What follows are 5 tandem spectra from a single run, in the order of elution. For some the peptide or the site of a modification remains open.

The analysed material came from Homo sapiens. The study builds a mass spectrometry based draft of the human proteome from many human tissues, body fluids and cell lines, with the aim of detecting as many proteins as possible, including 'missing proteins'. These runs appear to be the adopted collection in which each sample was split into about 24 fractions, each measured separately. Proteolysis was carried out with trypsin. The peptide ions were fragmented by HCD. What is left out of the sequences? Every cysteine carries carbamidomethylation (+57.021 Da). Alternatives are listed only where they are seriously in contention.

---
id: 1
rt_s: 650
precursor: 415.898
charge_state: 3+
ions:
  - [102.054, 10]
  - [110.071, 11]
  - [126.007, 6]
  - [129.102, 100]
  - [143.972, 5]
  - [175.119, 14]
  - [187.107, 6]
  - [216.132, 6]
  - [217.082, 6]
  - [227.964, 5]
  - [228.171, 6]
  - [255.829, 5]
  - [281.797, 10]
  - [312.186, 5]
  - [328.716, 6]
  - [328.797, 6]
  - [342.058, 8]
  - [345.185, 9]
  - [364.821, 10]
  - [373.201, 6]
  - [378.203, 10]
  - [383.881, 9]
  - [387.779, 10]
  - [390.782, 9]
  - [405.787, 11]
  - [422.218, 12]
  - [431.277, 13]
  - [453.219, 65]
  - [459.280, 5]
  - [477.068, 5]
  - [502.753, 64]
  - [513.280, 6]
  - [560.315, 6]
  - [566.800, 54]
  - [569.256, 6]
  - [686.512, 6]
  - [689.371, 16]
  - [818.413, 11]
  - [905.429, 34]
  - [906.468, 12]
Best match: LKVSEEEKQR
Chance of being right: 99%
Matched intensity: 53%
Residues whose order the peaks leave open: K8-Q9
Peak annotations:
102.05: immonium E
175.12: y1
187.11: int(VS)
217.08: int(SE)
228.17: int(KV)
345.19: y5++
378.20: y9+++
431.28: y3
453.22: y7++
502.75: y8++
560.32: y4
566.80: y9++
689.37: y5
818.41: y6
905.43: y7

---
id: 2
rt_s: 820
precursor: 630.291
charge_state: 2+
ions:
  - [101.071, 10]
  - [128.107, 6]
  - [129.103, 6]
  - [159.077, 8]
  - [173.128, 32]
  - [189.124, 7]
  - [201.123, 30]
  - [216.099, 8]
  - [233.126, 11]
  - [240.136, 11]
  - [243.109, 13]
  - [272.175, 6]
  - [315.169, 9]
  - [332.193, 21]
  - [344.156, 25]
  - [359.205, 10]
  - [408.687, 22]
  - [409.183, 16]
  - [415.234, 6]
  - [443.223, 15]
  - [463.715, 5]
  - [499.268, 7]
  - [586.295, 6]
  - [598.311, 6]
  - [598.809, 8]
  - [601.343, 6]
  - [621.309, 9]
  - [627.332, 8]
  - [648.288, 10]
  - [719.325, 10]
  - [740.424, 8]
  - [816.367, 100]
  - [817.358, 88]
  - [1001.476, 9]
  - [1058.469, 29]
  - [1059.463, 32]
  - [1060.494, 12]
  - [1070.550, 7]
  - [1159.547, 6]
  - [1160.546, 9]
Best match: VTGGQPACESPR at M+1
Chance of being right: 65%
Runners-up: VTGGQ(deam)PACESPR (25%)
A deamidated peptide is hard to tell from a heavier isotope of the unmodified one.
Peak annotations (best match):
101.07: immonium Q
159.08: int(TG)
173.13: a2
201.12: b2
216.10: int(TGG)
240.14: b3-H2O
243.11: int(GGQ)
272.18: y2
315.17: b4
344.16: int(TGGQ)
359.21: y3
408.69: y7++
443.22: b5
463.72: y8-H2O++
648.29: y5
719.33: y6
816.37: y7
1058.47: y10
1059.46: y10 M+1

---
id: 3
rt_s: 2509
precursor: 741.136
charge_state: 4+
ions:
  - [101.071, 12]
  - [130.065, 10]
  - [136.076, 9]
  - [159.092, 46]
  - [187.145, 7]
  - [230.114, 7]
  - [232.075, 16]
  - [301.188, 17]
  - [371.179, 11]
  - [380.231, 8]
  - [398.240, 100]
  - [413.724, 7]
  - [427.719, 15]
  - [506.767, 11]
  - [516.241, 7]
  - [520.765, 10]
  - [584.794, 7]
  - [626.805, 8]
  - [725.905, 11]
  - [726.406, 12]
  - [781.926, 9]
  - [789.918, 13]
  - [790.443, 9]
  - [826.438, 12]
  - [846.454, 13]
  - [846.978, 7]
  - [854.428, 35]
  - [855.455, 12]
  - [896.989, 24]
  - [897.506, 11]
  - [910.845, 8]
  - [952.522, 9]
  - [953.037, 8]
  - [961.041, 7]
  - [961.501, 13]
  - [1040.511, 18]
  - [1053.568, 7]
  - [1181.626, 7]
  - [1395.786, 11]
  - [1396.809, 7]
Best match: ACQRPQLWQTIQTQGHFQLQLPPGK at M+1
Chance of being right: 70%
Runners-up: ACQRPQLWQ(deam)TIQTQGHFQLQLPPGK (20%)
Peak annotations (best match):
101.07: immonium Q
159.09: immonium W
230.11: int(QT)
232.08: b2
301.19: y3
371.18: b6++
380.23: y4-H2O
398.24: y4
427.72: b7++
516.24: b4
520.77: b8++
584.79: b9++
626.81: b10-NH3++
725.91: y13++
726.41: y13++ M+1
789.92: y14++
826.44: a7
846.45: y15++
854.43: b7
896.99: y16++
952.52: y17-NH3++
1040.51: b8

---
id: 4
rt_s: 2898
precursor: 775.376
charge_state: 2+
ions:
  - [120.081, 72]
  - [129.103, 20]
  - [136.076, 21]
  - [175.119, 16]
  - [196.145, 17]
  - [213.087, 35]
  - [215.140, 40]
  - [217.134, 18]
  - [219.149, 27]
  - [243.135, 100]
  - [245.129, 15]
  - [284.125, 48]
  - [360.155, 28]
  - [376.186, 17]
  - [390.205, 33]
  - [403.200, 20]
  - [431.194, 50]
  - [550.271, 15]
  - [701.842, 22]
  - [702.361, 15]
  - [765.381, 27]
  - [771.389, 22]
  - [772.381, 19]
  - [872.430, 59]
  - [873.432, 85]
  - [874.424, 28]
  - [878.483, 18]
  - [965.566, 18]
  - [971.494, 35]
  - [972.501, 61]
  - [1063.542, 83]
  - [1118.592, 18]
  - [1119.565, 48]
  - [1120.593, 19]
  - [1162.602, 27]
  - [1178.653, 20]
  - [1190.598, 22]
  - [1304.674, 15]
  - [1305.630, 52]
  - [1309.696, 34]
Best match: FPDAFVTFSSFQ(deam)R
Chance of being right: 90%
Matched intensity: 43%
Residues whose order the peaks leave open: F8-Q12
Peak annotations:
120.08: immonium F
175.12: y1
217.13: a2
245.13: b2
284.13: int(PDA)
360.16: b3
403.20: a4
431.19: b4
701.84: y12++
772.38: y6
873.43: y7
972.50: y8
1119.57: y9
1190.60: y10
1305.63: y11

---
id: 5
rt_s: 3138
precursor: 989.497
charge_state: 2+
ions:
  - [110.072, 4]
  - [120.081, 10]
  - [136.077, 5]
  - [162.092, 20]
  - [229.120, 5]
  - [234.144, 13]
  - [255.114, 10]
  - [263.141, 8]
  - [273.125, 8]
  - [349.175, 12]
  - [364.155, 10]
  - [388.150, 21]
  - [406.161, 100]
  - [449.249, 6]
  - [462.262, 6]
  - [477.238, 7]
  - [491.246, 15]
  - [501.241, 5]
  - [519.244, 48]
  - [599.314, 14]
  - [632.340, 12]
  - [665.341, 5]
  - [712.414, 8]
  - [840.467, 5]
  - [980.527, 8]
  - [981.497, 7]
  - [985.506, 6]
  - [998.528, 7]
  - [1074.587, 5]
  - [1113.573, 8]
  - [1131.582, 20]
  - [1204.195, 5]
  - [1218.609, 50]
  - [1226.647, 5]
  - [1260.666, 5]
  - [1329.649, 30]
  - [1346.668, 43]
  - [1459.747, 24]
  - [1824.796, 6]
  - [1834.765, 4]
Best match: (ac)-FTDLIQSGSFQLHLDSK
Chance of being right: 99%
Matched intensity: 81%
Residues whose order the peaks leave open: F1-D3, G8-F10, Q11-L12, S16-K17
Peak annotations:
110.07: immonium H
120.08: immonium F
162.09: a1
229.12: int(DL)
234.14: y2
263.14: a2
273.13: b2-H2O
349.18: y3
388.15: b3-H2O
406.16: b3
462.26: y4
491.25: a4
501.24: b4-H2O
519.24: b4
599.31: y5
632.34: b5
840.47: y7
1113.57: y10-H2O
1131.58: y10
1218.61: y11
1329.65: y12-NH3
1346.67: y12
1459.75: y13